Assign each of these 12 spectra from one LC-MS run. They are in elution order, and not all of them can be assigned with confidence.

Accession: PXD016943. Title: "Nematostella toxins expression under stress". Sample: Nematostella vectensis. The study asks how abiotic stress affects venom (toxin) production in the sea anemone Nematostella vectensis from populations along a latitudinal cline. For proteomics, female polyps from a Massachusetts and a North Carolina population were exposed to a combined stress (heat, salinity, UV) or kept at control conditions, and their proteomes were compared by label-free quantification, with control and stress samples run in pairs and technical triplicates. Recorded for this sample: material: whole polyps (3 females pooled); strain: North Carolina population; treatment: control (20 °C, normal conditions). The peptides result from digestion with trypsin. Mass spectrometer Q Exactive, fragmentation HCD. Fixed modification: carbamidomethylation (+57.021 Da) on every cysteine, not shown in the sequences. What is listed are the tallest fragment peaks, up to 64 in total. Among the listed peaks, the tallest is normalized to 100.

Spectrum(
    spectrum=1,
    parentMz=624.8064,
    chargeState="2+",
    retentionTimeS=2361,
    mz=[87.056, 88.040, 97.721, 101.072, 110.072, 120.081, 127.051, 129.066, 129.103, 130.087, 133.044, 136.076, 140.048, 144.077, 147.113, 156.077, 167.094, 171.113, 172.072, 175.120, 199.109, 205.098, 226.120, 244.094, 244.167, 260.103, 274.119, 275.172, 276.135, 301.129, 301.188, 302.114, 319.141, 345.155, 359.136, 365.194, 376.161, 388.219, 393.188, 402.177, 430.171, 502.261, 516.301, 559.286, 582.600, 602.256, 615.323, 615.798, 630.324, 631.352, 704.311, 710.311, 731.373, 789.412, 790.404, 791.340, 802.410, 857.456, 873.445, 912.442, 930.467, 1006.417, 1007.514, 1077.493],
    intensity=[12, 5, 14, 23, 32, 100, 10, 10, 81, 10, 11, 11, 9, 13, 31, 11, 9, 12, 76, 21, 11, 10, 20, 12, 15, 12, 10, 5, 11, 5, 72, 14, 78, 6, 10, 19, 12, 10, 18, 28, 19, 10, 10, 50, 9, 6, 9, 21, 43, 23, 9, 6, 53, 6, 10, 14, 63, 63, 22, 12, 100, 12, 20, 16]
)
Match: no confident match

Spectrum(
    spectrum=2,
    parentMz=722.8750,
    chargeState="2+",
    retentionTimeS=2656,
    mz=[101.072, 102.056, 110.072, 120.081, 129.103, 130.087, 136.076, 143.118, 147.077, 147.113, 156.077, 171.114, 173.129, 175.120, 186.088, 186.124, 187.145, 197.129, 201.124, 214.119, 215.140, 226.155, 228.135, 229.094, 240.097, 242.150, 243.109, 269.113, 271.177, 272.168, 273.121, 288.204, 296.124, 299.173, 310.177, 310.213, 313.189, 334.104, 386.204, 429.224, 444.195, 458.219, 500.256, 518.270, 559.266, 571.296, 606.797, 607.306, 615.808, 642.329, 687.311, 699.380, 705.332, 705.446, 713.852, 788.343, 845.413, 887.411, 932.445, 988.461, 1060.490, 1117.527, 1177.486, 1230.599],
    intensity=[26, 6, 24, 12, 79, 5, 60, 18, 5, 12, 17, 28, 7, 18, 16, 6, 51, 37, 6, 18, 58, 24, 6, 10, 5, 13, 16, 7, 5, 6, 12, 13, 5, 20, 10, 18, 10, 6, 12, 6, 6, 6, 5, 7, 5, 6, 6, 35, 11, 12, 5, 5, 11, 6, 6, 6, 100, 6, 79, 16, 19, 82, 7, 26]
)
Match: ITIGQSPTEQNRT (prob. 0.99)
Protein: C-1-tetrahydrofolate synthase, cytoplasmic (NEMVEDRAFT_v1g158170, A7RG51)
Fragment matches: y4 (518.27); y7 (845.41); y8 (932.45); y10 (1117.53); y10^2 (559.27); y11 (1230.60); y11^2 (615.81); b2 (215.14); y1-H2O (102.06); y4-H2O (500.26); b2-H2O (197.13); b3-H2O (310.21); a2 (187.15); int. IG-CO (143.12); int. IG (171.11); int. GQ (186.09); int. QN (243.11); int. GQS (273.12); int. IGQ (299.17); int. IGQS (386.20); immonium Q (101.07)

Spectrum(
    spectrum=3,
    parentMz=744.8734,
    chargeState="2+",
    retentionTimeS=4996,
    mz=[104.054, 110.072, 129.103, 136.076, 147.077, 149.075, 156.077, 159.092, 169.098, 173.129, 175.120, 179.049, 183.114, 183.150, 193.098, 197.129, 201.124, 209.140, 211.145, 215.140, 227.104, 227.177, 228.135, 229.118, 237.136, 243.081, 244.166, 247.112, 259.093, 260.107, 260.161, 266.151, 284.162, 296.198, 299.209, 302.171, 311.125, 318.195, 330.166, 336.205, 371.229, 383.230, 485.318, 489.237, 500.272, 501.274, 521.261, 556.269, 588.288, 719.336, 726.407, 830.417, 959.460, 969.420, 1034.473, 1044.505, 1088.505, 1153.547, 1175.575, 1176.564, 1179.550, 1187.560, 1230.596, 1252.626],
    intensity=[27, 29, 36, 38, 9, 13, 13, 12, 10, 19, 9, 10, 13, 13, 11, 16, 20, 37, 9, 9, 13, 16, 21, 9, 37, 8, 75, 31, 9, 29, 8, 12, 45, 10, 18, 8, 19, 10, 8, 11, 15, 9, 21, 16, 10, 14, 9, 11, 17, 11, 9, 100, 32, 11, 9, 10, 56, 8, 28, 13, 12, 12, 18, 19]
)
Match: IGGVQDTVYTEGLH (prob. 0.55)
Fragment matches: y1 (156.08); y5 (556.27); y6 (719.34); y9 (1034.47); b3 (228.14); immonium H (110.07); immonium Y (136.08)

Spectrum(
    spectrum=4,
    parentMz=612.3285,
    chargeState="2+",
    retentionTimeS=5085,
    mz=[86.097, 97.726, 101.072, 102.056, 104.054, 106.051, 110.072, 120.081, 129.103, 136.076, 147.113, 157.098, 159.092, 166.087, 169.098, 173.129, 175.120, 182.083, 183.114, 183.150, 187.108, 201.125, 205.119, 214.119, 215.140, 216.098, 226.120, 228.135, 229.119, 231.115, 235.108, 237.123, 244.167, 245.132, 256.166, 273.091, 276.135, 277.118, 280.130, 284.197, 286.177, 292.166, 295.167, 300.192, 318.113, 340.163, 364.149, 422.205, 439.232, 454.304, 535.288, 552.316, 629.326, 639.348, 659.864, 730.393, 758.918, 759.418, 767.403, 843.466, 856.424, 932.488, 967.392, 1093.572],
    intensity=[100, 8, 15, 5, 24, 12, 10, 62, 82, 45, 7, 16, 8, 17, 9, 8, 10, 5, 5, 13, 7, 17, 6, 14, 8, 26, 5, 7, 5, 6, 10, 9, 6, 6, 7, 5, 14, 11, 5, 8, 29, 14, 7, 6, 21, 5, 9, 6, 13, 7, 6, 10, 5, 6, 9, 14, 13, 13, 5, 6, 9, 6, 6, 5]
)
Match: YKPAGNVLSQF (prob. 0.65)
Fragment matches: y1 (166.09); y9 (932.49); b2 (292.17); b7 (730.39); b8 (843.47); y2-H2O (276.14); y2-NH3 (277.12); y3-NH3 (364.15); int. PAG (226.12); int. VLS (300.19); int. PAGN (340.16); int. PAGNV (439.23); int. PAGNVL (552.32); immonium L/I (86.10); immonium Q (101.07); immonium F (120.08); immonium Y (136.08)

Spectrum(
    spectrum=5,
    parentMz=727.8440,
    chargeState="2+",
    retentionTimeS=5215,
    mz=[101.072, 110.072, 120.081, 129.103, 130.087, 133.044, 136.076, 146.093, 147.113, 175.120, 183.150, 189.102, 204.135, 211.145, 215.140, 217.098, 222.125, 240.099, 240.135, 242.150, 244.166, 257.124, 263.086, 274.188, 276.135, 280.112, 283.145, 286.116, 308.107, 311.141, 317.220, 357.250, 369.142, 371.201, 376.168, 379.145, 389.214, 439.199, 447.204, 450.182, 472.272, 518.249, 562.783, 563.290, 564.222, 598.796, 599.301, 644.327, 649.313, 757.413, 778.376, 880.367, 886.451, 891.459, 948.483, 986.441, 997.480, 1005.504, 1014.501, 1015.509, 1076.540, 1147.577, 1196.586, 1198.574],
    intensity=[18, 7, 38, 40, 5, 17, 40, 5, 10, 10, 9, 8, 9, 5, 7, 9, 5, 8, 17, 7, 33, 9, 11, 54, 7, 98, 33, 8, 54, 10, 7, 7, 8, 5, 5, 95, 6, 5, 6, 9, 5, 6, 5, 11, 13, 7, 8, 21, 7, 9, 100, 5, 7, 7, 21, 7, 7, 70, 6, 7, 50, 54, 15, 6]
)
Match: CFAAGGIPYEDVR (prob. 0.99)
Protein: glutathione transferase (NEMVEDRAFT_v1g236609, A7RT47)
Fragment matches: y1 (175.12); y2 (274.19); y3 (389.21); y6 (778.38); y7 (891.46); y8 (948.48); y9 (1005.50); y10 (1076.54); y11 (1147.58); b2 (308.11); b3 (379.15); b4 (450.18); b6 (564.22); y3-H2O (371.20); a1 (133.04); a2 (280.11); int. IP-CO (183.15); int. IP (211.15); int. AAGG (257.12); immonium F (120.08); immonium Y (136.08)

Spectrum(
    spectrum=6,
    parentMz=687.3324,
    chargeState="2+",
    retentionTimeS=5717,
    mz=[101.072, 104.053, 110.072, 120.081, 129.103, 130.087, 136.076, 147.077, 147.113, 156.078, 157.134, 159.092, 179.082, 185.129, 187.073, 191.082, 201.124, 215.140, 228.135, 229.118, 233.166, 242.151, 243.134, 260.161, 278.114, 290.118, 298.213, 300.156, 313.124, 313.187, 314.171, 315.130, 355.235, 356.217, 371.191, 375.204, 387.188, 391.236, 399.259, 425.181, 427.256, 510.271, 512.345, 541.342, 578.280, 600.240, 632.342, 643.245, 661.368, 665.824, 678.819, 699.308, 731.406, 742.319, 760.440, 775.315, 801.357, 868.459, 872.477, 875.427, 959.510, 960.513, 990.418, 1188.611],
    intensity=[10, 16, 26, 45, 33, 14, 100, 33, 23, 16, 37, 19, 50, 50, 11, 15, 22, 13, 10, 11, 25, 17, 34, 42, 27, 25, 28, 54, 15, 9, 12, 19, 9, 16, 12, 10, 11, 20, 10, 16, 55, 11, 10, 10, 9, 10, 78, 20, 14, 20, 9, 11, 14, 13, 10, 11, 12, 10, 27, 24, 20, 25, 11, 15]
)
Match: [Carbamyl]-FADEHVPGSPFK (prob. 0.85)
Protein: Calponin-homology (CH) domain-containing protein (NEMVEDRAFT_v1g239614, A7RNL3)
Fragment matches: y1 (147.11); y3 (391.24); y6 (632.34); y7 (731.41); y8 (868.46); b1 (191.08); b5 (643.25); b6 (742.32); y1-H2O (129.10); y1-NH3 (130.09); prec-NH3^2 (678.82); immonium H (110.07); immonium F (120.08)

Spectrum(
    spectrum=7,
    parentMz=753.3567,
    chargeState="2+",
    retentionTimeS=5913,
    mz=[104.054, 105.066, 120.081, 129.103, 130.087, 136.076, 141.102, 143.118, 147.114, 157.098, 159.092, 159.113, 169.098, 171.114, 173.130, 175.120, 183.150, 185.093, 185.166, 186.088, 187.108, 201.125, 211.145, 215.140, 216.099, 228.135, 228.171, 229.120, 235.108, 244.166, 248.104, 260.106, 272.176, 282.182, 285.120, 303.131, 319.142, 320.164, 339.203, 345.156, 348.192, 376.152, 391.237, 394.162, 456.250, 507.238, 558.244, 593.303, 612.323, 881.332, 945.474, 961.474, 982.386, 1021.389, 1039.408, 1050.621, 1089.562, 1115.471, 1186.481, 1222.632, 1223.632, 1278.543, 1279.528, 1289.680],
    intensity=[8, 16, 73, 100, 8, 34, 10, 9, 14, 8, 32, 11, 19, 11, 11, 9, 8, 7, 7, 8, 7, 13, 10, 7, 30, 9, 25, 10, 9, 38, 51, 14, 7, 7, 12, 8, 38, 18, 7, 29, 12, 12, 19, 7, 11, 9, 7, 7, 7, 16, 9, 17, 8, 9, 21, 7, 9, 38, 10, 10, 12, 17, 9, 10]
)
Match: VKYPDDMTDFFK (prob. 0.50)
Fragment matches: y1 (147.11); y9 (1115.47); y9^2 (558.24); y10 (1278.54); b2 (228.17); b3 (391.24); y1-H2O (129.10); y1-NH3 (130.09); b2-NH3 (211.15); int. YPD (376.15); immonium M (104.05); immonium F (120.08); immonium Y (136.08)

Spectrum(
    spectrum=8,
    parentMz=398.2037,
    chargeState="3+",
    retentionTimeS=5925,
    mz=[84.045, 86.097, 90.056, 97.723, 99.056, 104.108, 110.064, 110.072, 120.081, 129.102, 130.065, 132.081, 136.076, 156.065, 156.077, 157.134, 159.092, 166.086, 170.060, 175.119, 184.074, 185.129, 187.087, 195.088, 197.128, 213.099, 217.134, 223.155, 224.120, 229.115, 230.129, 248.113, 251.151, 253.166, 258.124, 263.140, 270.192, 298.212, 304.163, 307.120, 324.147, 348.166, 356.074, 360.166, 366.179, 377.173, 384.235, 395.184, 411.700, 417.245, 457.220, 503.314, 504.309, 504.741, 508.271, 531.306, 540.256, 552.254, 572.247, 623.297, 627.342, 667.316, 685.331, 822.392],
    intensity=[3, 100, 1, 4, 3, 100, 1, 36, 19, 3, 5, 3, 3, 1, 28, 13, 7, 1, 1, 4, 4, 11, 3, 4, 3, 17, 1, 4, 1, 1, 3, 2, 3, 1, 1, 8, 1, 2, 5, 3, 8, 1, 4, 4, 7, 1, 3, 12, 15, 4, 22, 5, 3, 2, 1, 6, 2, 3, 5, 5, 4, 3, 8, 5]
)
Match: IAWHIDPFGH (prob. 0.99)
Protein: Alpha-mannosidase (NEMVEDRAFT_v1g244860, A7SFA1)
Fragment matches: y1 (156.08); y2 (213.10); y3 (360.17); y4 (457.22); y4^2 (229.12); y5 (572.25); y6 (685.33); y7 (822.39); y7^2 (411.70); y8^2 (504.74); y9^2 (540.26); b2 (185.13); b4 (508.27); y2-H2O (195.09); y6-H2O (667.32); a2 (157.13); int. HI-CO (223.16); int. AW-CO (230.13); int. HI (251.15); int. AW (258.12); int. WH (324.15); int. HID (366.18); int. AWH (395.18); int. WHID (552.25); immonium L/I (86.10); immonium H (110.07); immonium F (120.08); immonium W (159.09)

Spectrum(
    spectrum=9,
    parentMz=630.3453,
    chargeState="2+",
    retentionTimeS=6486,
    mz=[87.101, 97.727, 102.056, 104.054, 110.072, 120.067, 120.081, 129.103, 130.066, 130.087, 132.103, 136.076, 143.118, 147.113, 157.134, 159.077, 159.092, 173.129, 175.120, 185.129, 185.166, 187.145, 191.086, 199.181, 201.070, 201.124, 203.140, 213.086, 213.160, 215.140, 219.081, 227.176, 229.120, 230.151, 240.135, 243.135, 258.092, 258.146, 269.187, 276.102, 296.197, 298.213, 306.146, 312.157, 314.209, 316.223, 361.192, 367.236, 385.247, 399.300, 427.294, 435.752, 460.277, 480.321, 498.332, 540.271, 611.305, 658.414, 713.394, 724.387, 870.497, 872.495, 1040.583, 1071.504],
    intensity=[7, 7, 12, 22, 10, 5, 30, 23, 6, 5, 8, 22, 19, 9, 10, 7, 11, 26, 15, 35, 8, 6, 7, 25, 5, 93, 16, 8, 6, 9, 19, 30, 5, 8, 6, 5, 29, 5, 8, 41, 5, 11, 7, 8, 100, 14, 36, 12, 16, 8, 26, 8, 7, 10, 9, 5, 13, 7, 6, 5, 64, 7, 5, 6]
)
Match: MSGIPDVVEALK picked at isotope +1 (prob. 0.99)
Protein: VWFA domain-containing protein (NEMVEDRAFT_v1g207953, A7S7E3)
Fragment matches: y1 (147.11); y4 (460.28); y6 (658.41); y8 (870.50); y8^2 (435.75); b2 (219.08); b3 (276.10); y1-H2O (129.10); y1-NH3 (130.09); y3-NH3 (314.21); b2-H2O (201.07); b3-H2O (258.09); a2 (191.09); int. SGI-H2O (240.14); int. SGI (258.15); int. PDV (312.16); int. PDVVE (540.27); int. PDVVEA (611.31); immonium E (102.06); immonium M (104.05)

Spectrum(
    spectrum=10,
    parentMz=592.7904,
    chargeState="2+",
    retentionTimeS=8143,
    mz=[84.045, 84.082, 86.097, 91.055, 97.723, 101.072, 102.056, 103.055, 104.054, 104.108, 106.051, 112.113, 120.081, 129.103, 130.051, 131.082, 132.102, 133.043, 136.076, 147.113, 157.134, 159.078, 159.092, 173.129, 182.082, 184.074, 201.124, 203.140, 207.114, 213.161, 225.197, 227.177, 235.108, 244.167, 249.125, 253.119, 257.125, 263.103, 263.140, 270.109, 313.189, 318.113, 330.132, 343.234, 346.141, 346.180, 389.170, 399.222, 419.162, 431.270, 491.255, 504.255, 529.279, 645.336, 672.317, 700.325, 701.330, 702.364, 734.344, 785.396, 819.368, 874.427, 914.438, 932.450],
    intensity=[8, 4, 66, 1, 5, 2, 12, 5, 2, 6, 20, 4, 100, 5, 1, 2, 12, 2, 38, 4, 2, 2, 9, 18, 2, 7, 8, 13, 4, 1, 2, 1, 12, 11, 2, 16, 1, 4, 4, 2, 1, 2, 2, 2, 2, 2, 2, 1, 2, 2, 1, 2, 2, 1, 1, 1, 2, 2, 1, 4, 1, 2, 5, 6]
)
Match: LPTFWGTEFS (prob. 0.55)
Fragment matches: y1 (106.05); y2 (253.12); b5 (645.34); b6 (702.36); b8 (932.45); y2-H2O (235.11); b7-H2O (785.40); b8-H2O (914.44); int. GT-CO (131.08); int. GT (159.08); int. TF (249.13); int. PTF (346.18); immonium E-H2O (84.05); immonium L/I (86.10); immonium E (102.06); immonium F (120.08); immonium W (159.09)

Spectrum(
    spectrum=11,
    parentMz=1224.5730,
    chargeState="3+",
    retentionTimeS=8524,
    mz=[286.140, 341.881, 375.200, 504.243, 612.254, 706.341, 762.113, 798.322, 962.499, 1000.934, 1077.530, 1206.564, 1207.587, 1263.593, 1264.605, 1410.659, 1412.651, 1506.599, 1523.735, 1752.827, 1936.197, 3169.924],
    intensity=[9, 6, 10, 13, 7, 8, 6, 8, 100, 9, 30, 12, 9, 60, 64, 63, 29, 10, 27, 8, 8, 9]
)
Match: YKEMMDVVDNTNEFSLTGAIFGEDPTFIEEAR picked at isotope +3 (prob. 0.45); else YKEMMDVVDNTN[Deamidated]EFSLTGAIFGEDPTFIEEAR picked at isotope +2 (prob. 0.20); else YKEMMDVVDN[Deamidated]TNEFSLTGAIFGEDPTFIEEAR picked at isotope +2 (prob. 0.20)
Protein: Multifunctional fusion protein (NEMVEDRAFT_v1g186547, A7S7A5)
Fragment matches (top candidate): y3 (375.20); y4 (504.24); y8 (962.50); y9 (1077.53); y10 (1206.56); y11 (1263.59); y12 (1410.66); y13 (1523.74); y16 (1752.83); b6 (798.32); b17-NH3^2 (1000.93); y11 M+1 (1264.61)

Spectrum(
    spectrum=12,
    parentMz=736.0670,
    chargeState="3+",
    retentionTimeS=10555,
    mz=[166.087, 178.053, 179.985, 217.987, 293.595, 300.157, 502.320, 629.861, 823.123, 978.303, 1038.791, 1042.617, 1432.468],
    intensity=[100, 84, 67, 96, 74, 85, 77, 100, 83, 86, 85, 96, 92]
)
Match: ADLDLADLATYGQELLLEIK picked at isotope +2 (prob. 0.60)
Fragment matches: y4 (502.32); y9 (1042.62); b3 (300.16)